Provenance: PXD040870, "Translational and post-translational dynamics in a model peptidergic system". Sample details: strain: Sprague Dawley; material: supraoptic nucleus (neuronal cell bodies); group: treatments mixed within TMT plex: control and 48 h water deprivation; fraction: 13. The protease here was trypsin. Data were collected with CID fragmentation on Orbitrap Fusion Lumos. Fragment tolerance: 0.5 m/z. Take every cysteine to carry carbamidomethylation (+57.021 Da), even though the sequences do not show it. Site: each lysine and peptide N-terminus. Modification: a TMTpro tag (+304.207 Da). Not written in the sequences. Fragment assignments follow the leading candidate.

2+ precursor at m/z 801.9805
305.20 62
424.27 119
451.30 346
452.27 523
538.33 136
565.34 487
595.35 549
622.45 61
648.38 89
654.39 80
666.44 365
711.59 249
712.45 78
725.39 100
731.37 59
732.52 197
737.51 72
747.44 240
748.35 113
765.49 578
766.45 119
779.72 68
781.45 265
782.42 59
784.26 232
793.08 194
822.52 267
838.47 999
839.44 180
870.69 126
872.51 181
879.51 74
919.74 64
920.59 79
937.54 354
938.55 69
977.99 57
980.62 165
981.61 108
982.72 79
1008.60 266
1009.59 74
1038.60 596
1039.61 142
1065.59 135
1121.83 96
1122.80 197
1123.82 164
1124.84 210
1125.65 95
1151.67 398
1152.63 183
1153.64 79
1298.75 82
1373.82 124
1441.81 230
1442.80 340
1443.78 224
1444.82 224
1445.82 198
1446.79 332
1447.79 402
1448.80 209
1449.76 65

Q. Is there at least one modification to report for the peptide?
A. No.

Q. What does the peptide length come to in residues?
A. Length: 9 residues.

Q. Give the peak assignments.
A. 451.30 = y1 +K, 538.33 = y2 +S, 595.35 = y3 +G, 781.45 = y4 +W, 838.47 = y5 +G, 937.54 = y6 +V, 1038.60 = y7 +T, 1151.67 = y8 +I, 452.27 = b1 +F, 565.34 = b2 +I, 666.44 = b3 +T, 765.49 = b4 +V, 822.52 = b5 +G, 1008.60 = b6 +W, 1065.59 = b7 +G, 1152.63 = b8 +S, 920.59 = y6-NH3, 648.38 = b3-H2O, 747.44 = b4-H2O, 424.27 = a1, 737.51 = a4, 980.62 = a6, 793.08 = prec-H2O++, 748.35 = b4-H2O M+1, 766.45 = b4 M+1, 782.42 = y4 M+1, 839.44 = y5 M+1, 938.55 = y6 M+1, 1009.59 = b6 M+1, 1039.61 = y7 M+1, 1153.64 = b8 M+1

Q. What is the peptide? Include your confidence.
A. FITVGWGSK
Certainty: almost certain

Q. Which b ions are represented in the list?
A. b1, b2, b3, b4, b5, b6, b7 and b8.

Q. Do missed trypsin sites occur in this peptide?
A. The peptide contains none.